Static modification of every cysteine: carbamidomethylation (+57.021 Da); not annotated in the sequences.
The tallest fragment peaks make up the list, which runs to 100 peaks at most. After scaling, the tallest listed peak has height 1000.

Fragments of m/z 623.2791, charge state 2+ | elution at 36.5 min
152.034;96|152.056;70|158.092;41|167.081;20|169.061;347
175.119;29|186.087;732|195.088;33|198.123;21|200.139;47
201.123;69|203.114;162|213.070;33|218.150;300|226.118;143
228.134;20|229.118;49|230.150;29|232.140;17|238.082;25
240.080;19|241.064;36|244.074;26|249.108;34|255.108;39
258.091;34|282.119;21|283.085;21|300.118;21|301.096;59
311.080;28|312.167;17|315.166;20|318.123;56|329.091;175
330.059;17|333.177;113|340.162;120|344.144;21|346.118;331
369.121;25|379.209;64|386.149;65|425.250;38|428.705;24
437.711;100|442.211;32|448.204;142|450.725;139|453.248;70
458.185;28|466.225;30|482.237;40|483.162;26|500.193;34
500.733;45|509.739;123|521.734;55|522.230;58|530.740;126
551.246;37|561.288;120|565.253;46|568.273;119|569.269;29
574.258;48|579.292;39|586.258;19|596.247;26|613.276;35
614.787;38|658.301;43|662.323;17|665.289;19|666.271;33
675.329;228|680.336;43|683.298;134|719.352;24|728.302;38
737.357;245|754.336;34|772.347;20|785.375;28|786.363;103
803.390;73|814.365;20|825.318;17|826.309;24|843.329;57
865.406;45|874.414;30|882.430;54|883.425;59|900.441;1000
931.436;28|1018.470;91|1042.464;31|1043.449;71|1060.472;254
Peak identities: [(218.150, "y2 +AK"), (333.177, "y3 +D"), (448.204, "y4 +D"), (561.288, "y5 +L"), (675.329, "y6 +N"), (803.390, "y7 +Q"), (900.441, "y8 +P"), (450.725, "y8(2+)"), (1060.472, "y9 +C"), (530.740, "y9(2+)"), (186.087, "b2 +GQ"), (346.118, "b3 +C"), (200.139, "y2-18"), (201.123, "y2-17"), (315.166, "y3-18"), (658.301, "y6-17"), (785.375, "y7-18"), (786.363, "y7-17"), (882.430, "y8-18"), (442.211, "y8-17(2+)"), (1042.464, "y9-18"), (1043.449, "y9-17"), (521.734, "y9-18(2+)"), (522.230, "y9-17(2+)"), (586.258, "y10-17(2+)"), (169.061, "b2-17"), (329.091, "b3-17"), (158.092, "a2"), (318.123, "a3"), (198.123, "int PQ-28"), (226.118, "int PQ"), (228.134, "int NL"), (258.091, "int CP"), (340.162, "int PQN"), (344.144, "int LDD"), (386.149, "int QCP"), (453.248, "int PQNL"), (458.185, "int NLDD"), (500.193, "int CPQN"), (568.273, "int PQNLD"), (683.298, "int PQNLDD")]
Best match: GQCPQNLDDAK
Certainty: very strong
Elemental formula: C49H80N16O20S; Monoisotopic mass: 1244.5456 Da; Mass error: -1.5 ppm; Cleavages seen: 8 of 10; Order not fixed by the main ion series: G1-Q2, A10-K11
Probable second peptide in the scan: VESGHGTAEFGR, 2+, precursor 623.79. Ions: y1 175.119, b2 229.118, y2 232.140, y3 379.209, y5 579.292, y6 680.336, y7 737.357, y8 874.414, y9 931.436, y10 1018.470

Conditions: Organisms in this study: Alteromonas macleodii and Ruegeria pomeroyi DSS-3. Conditions of this sample: strain: DSS-3; material: cells; medium: glucose + acetate. Protease for the digest: trypsin. The spectra were recorded on Orbitrap Fusion.